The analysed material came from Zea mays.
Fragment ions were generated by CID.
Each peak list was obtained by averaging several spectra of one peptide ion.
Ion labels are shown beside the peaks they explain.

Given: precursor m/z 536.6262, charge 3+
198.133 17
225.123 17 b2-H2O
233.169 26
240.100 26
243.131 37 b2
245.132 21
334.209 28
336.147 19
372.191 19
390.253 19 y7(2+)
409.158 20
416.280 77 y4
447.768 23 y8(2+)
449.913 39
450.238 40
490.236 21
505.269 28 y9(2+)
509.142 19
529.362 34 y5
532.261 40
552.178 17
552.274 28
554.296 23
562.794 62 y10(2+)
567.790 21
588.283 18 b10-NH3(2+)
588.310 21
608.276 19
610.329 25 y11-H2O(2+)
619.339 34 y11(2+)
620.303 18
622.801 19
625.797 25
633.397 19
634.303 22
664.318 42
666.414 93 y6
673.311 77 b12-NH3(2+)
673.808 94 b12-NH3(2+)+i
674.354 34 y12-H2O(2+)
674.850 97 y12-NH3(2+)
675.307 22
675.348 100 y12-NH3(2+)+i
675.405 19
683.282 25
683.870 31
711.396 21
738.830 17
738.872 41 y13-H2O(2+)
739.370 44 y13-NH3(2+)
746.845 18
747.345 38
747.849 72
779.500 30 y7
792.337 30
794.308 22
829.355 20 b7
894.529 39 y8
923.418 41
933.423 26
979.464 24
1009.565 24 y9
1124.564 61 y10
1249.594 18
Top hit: LEQLDDDLHILGVK
Confidence: 99%
Modifications: none
Theoretical neutral mass: 1606.8566 Da
Residues the ladder does not order: L1-E2, L11-K14